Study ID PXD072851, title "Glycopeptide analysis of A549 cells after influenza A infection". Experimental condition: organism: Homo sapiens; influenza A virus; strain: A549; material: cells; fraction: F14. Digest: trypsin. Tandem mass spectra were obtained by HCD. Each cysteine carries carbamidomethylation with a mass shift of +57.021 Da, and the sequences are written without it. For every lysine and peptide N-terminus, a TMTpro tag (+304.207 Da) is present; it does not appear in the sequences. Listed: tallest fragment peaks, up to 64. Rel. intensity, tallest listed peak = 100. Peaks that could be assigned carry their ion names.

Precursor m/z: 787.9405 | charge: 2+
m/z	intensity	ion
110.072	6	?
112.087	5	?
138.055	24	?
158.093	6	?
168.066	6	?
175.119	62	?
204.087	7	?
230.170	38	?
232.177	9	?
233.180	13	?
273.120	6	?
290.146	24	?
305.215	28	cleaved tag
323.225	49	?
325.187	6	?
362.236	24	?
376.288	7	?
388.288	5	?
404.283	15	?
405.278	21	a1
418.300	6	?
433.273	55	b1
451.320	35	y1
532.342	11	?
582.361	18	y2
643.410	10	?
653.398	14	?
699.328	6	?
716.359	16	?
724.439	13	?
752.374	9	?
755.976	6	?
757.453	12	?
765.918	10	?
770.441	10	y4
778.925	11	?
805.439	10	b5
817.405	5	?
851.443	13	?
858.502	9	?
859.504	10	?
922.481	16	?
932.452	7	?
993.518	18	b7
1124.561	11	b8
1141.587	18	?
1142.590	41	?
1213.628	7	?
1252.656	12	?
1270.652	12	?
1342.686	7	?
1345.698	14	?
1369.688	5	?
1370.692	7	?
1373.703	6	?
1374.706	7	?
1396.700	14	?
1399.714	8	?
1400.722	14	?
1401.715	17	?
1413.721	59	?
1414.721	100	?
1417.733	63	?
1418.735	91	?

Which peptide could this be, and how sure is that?
QGSLDSTMK
Conf.: 0.98
Looks chimeric with: GAPLNTPVTEDR, 2+, precursor 787.43. Ions: y1 175.119 | y2 290.146 | b4 643.410 | y6 716.359 | b5 757.453 | y7 817.405 | b6 858.502 | y10 1141.587